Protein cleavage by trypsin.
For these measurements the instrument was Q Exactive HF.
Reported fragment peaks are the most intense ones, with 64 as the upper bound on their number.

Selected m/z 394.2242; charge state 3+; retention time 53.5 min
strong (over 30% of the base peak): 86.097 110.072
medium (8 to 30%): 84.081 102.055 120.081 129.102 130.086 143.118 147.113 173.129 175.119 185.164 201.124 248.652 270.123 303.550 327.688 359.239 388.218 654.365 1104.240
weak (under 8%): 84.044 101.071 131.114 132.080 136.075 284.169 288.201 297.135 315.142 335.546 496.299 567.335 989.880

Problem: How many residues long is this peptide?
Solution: 10 residues.

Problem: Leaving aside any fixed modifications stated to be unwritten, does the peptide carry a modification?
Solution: No reportable modification.

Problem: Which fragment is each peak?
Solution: 84.044 (Q-NH3 immonium) | 86.097 (L/I immonium) | 101.071 (a(1)) | 110.072 (H immonium) | 175.119 (y(1)) | 248.652 (y(4)^2) | 284.169 (y(5)^2) | 288.201 (y(2)) | 297.135 (b(2)-H2O) | 315.142 (b(2)) | 327.688 (y(6)^2) | 359.239 (y(3)) | 388.218 (prec-H2O^3) | 496.299 (y(4)) | 567.335 (y(5)) | 654.365 (y(6))

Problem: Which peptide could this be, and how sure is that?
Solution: QWLVSAHAIR
Confidence: 99%
Close rivals: none close

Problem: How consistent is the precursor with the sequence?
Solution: The calculated m/z equals 394.2244; accordingly, the error equals -0.4 ppm.

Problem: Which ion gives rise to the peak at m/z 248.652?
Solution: The annotation at m/z 248.652 is y(4)^2, which stands for the last 4 residues (HAIR), charge 2+.